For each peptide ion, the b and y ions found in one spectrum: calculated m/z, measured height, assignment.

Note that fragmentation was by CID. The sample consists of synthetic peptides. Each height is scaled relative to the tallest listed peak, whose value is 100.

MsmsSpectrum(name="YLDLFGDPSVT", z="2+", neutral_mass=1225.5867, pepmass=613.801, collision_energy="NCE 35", data=[(219.134, 3.0, "y(2)"), (277.155, 4.0, "b(2)"), (392.182, 19.0, "b(3)"), (403.219, 73.0, "y(4)"), (505.266, 50.0, "b(4)"), (518.246, 25.0, "y(5)"), (575.267, 100.0, "y(6)"), (652.334, 100.0, "b(5)"), (709.356, 28.0, "b(6)"), (722.336, 77.0, "y(7)"), (824.383, 81.0, "b(7)"), (835.420, 8.0, "y(8)"), (950.447, 5.0, "y(9)"), (1008.467, 13.0, "b(9)"), (1107.536, 71.0, "b(10)")])

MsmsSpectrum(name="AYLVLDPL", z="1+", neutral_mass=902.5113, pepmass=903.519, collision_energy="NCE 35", data=[(344.182, 1.0, "y(3)"), (348.192, 9.0, "b(3)"), (447.260, 18.0, "b(4)"), (457.266, 2.0, "y(4)"), (556.334, 2.0, "y(5)"), (560.344, 19.0, "b(5)"), (669.418, 5.0, "y(6)"), (675.371, 100.0, "b(6)"), (772.424, 5.0, "b(7)")])

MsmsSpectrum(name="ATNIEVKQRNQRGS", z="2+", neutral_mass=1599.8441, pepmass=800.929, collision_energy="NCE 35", data=[(287.135, 5.4, "b(3)"), (319.172, 16.3, "y(3)"), (400.219, 10.9, "b(4)"), (423.220, 5.4, "y(7)++"), (487.268, 5.4, "y(8)++"), (529.262, 8.7, "b(5)"), (536.802, 100.0, "y(9)++"), (561.274, 2.2, "y(5)"), (601.323, 10.9, "y(10)++"), (628.330, 16.3, "b(6)"), (641.847, 1.1, "b(11)++"), (657.865, 20.7, "y(11)++"), (714.887, 22.8, "y(12)++"), (717.375, 12.0, "y(6)"), (719.897, 2.2, "b(12)++"), (748.408, 2.2, "b(13)++"), (756.425, 14.1, "b(7)"), (765.411, 14.1, "y(13)++"), (845.434, 9.8, "y(7)"), (884.484, 13.0, "b(8)"), (973.529, 10.9, "y(8)"), (1072.597, 8.7, "y(9)"), (1201.640, 6.5, "y(10)"), (1282.686, 19.6, "b(11)"), (1428.767, 4.3, "y(12)")])

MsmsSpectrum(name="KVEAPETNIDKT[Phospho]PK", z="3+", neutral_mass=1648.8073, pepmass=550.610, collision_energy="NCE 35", data=[(179.110, 1.0, "b(3)++"), (213.093, 4.0, "y(3)++"), (214.629, 2.0, "b(4)++"), (228.171, 5.0, "b(2)"), (244.166, 48.0, "y(2)"), (263.155, 3.0, "b(5)++"), (277.141, 10.0, "y(4)++"), (327.676, 14.0, "b(6)++"), (334.654, 5.0, "y(5)++"), (357.213, 8.0, "b(3)"), (378.200, 3.0, "b(7)++"), (391.196, 9.0, "y(6)++"), (425.180, 14.0, "y(3)"), (428.250, 21.0, "b(4)"), (435.222, 4.0, "b(8)++"), (448.218, 12.0, "y(7)++"), (491.764, 10.0, "b(9)++"), (498.742, 45.0, "y(8)++"), (525.303, 15.0, "b(5)"), (549.277, 1.0, "b(10)++"), (611.789, 32.0, "y(10)++"), (613.325, 12.0, "b(11)++"), (647.308, 19.0, "y(11)++"), (654.346, 28.0, "b(6)"), (668.302, 37.0, "y(5)"), (703.832, 38.0, "b(12)++"), (711.829, 49.0, "y(12)++"), (752.358, 7.0, "b(13)++"), (755.393, 8.0, "b(7)"), (761.363, 100.0, "y(13)++"), (781.386, 12.0, "y(6)"), (869.436, 15.0, "b(8)"), (895.428, 4.0, "y(7)"), (982.520, 5.0, "b(9)"), (1097.547, 11.0, "b(10)"), (1222.572, 1.0, "y(10)")])

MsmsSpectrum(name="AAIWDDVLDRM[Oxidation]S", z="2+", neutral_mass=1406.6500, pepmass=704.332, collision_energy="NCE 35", data=[(253.085, 6.0, "y(2)"), (256.166, 7.0, "b(3)"), (409.186, 18.0, "y(3)"), (426.200, 2.0, "y(7)++"), (442.245, 15.0, "b(4)"), (524.213, 60.0, "y(4)"), (557.272, 28.0, "b(5)"), (576.753, 47.0, "y(9)++"), (578.293, 36.0, "b(10)++"), (633.295, 33.0, "y(10)++"), (637.297, 60.0, "y(5)"), (651.811, 100.0, "b(11)++"), (668.814, 7.0, "y(11)++"), (672.299, 47.0, "b(6)"), (736.366, 17.0, "y(6)"), (771.367, 28.0, "b(7)"), (851.393, 42.0, "y(7)"), (884.451, 31.0, "b(8)"), (966.420, 60.0, "y(8)"), (999.478, 15.0, "b(9)"), (1152.499, 47.0, "y(9)"), (1155.579, 25.0, "b(10)"), (1265.583, 3.0, "y(10)")])

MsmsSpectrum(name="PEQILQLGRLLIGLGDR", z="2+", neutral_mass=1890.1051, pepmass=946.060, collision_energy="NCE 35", data=[(347.167, 2.0, "y(3)"), (355.161, 17.0, "b(3)"), (460.251, 3.0, "y(4)"), (468.245, 8.0, "b(4)"), (517.273, 16.0, "y(5)"), (518.301, 5.0, "b(9)++"), (535.327, 1.0, "y(10)++"), (574.843, 4.0, "b(10)++"), (581.329, 7.0, "b(5)"), (630.357, 11.0, "y(6)"), (631.385, 3.0, "b(11)++"), (655.899, 3.0, "y(12)++"), (709.388, 7.0, "b(6)"), (712.441, 6.0, "y(13)++"), (716.438, 3.0, "b(13)++"), (743.441, 12.0, "y(7)"), (768.983, 5.0, "y(14)++"), (772.980, 2.0, "b(14)++"), (801.490, 2.0, "b(15)++"), (822.472, 7.0, "b(7)"), (833.012, 99.0, "y(15)++"), (856.525, 21.0, "y(8)"), (859.004, 2.0, "b(16)++"), (879.493, 5.0, "b(8)"), (897.533, 8.0, "y(16)++"), (1012.626, 1.0, "y(9)"), (1035.595, 13.0, "b(9)"), (1069.648, 3.0, "y(10)"), (1148.679, 9.0, "b(10)"), (1182.732, 3.0, "y(11)"), (1261.763, 20.0, "b(11)"), (1310.790, 1.0, "y(12)"), (1374.847, 29.0, "b(12)"), (1431.868, 7.0, "b(13)"), (1544.952, 8.0, "b(14)"), (1601.974, 3.0, "b(15)"), (1717.001, 100.0, "b(16)")])

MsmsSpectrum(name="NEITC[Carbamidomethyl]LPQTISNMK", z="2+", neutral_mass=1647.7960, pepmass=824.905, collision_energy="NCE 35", data=[(244.093, 3.0, "b(2)"), (278.153, 4.0, "y(2)"), (357.177, 12.0, "b(3)"), (392.196, 6.0, "y(3)"), (411.213, 2.0, "y(7)++"), (458.225, 6.0, "b(4)"), (459.739, 2.0, "y(8)++"), (479.228, 32.0, "y(4)"), (592.312, 5.0, "y(5)"), (596.297, 3.0, "y(10)++"), (618.255, 7.0, "b(5)"), (646.820, 3.0, "y(11)++"), (693.360, 9.0, "y(6)"), (703.363, 29.0, "y(12)++"), (731.339, 33.0, "b(6)"), (767.884, 4.0, "y(13)++"), (828.392, 2.0, "b(7)"), (918.471, 100.0, "y(8)"), (956.451, 3.0, "b(8)"), (1031.555, 25.0, "y(9)"), (1057.498, 4.0, "b(9)"), (1170.582, 22.0, "b(10)"), (1191.586, 21.0, "y(10)"), (1257.614, 3.0, "b(11)"), (1292.634, 38.0, "y(11)"), (1371.657, 2.0, "b(12)"), (1405.718, 7.0, "y(12)"), (1502.698, 6.0, "b(13)")])

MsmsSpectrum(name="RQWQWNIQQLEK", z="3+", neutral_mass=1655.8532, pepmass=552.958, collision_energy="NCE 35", data=[(236.127, 1.0, "b(3)++"), (259.153, 2.0, "y(4)++"), (276.155, 14.0, "y(2)"), (285.167, 10.0, "b(2)"), (300.156, 18.0, "b(4)++"), (323.182, 8.0, "y(5)++"), (379.724, 23.0, "y(6)++"), (389.239, 12.0, "y(3)"), (393.196, 35.0, "b(5)++"), (436.745, 16.0, "y(7)++"), (450.217, 42.0, "b(6)++"), (471.246, 13.0, "b(3)"), (506.759, 84.0, "b(7)++"), (517.298, 32.0, "y(4)"), (529.785, 13.0, "y(8)++"), (570.789, 17.0, "b(8)++"), (593.814, 2.0, "y(9)++"), (599.305, 60.0, "b(4)"), (634.818, 7.0, "b(9)++"), (645.357, 100.0, "y(5)"), (686.854, 7.0, "y(10)++"), (691.360, 37.0, "b(10)++"), (755.881, 98.0, "b(11)++"), (758.441, 48.0, "y(6)"), (785.384, 15.0, "b(5)"), (872.484, 44.0, "y(7)"), (899.427, 19.0, "b(6)"), (1012.511, 5.0, "b(7)"), (1058.563, 7.0, "y(8)")])

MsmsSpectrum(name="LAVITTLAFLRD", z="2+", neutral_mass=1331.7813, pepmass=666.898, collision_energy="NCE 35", data=[(284.197, 3.0, "b(3)"), (290.146, 5.0, "y(2)"), (397.281, 4.0, "b(4)"), (403.230, 5.0, "y(3)"), (498.329, 2.0, "b(5)"), (550.298, 16.0, "y(4)"), (574.837, 1.0, "y(10)++"), (599.376, 5.0, "b(6)"), (600.379, 100.0, "b(11)++"), (610.356, 9.0, "y(11)++"), (621.336, 16.0, "y(5)"), (712.460, 5.0, "b(7)"), (734.420, 5.0, "y(6)"), (783.497, 8.0, "b(8)"), (835.467, 6.0, "y(7)"), (930.566, 4.0, "b(9)"), (936.515, 9.0, "y(8)"), (1043.650, 6.0, "b(10)"), (1049.599, 4.0, "y(9)"), (1148.667, 2.0, "y(10)")])

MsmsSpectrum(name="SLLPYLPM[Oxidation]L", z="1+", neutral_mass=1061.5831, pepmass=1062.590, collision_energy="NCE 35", data=[(376.190, 100.0, "y(3)"), (411.260, 5.8, "b(4)"), (489.274, 11.5, "y(4)"), (574.324, 7.7, "b(5)"), (687.408, 63.5, "b(6)"), (749.390, 84.6, "y(6)"), (862.474, 11.5, "y(7)"), (931.496, 13.5, "b(8)"), (975.558, 1.9, "y(8)")])

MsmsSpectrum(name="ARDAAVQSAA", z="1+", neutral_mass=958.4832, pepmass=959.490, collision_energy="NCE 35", data=[(343.172, 18.0, "b(3)"), (376.183, 3.0, "y(4)"), (414.210, 4.0, "b(4)"), (475.251, 2.0, "y(5)"), (485.247, 8.0, "b(5)"), (584.315, 12.0, "b(6)"), (712.374, 17.0, "b(7)"), (799.406, 17.0, "b(8)"), (870.443, 36.0, "b(9)"), (888.453, 100.0, "y(9)")])

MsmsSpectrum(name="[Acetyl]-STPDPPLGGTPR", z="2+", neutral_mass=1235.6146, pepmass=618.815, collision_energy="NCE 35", data=[(272.172, 5.0, "y(2)"), (373.219, 2.0, "y(3)"), (397.730, 18.0, "y(8)++"), (430.241, 2.0, "y(4)"), (455.243, 2.0, "y(9)++"), (487.262, 8.0, "y(5)"), (503.769, 62.0, "y(10)++"), (540.230, 4.0, "b(5)"), (554.293, 20.0, "y(11)++"), (600.346, 100.0, "y(6)"), (697.399, 4.0, "y(7)"), (750.367, 5.0, "b(7)"), (794.452, 11.0, "y(8)"), (807.388, 1.0, "b(8)"), (864.410, 1.0, "b(9)"), (965.457, 7.0, "b(10)"), (1006.532, 2.0, "y(10)"), (1062.510, 2.0, "b(11)"), (1107.579, 2.0, "y(11)")])